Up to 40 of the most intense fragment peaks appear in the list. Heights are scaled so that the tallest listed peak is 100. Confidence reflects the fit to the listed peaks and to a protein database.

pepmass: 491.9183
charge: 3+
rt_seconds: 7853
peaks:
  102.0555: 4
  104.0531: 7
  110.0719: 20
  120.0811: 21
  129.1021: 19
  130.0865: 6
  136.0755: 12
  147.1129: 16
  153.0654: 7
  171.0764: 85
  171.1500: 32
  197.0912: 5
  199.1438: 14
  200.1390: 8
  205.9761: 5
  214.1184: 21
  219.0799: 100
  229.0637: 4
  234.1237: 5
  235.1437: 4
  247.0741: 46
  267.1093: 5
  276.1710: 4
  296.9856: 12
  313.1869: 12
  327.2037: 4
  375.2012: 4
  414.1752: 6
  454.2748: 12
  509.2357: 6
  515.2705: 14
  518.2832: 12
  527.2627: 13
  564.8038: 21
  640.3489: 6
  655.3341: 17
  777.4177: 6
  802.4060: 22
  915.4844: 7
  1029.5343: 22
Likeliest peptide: DMVVNLFHELEK
Confidence: 99%
Calculated mass: 1472.7334 Da
Matched intensity: 73%
From protein: Tuftelin-interacting protein 11 (TFIP11, Q9UBB9)
Position in protein: 347-358
Measured neutral mass: 1472.733 Da
Order not fixed by the main ion series: D1-M2, E9-E11
Identified fragments: y1 +K = 147.1129, y4 +ELE = 518.2832, y5 +H = 655.3341, y6 +F = 802.4060, y7 +L = 915.4844, y8 +N = 1029.5343, y8^2 = 515.2705, y9^2 +V = 564.8038, b2 +DM = 247.0741, y1-18 = 129.1021, y1-17 = 130.0865, b2-18 = 229.0637, a2 = 219.0799, internal VV-28 = 171.1500, internal VV = 199.1438, internal VN = 214.1184, internal HE = 267.1093, internal VVN = 313.1869, internal VNL = 327.2037, internal NLF = 375.2012, internal FHE = 414.1752, internal HELE = 509.2357, internal LFHE = 527.2627, imm(E) = 102.0555, imm(M) = 104.0531, imm(H) = 110.0719, imm(F) = 120.0811

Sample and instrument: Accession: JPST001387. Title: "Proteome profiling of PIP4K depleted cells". Origin (species): Homo sapiens. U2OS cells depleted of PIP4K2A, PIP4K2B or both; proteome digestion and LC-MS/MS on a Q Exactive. The sample: strain: U2OS; material: cells. The enzyme used for digestion was trypsin. The peptides were measured on Q Exactive.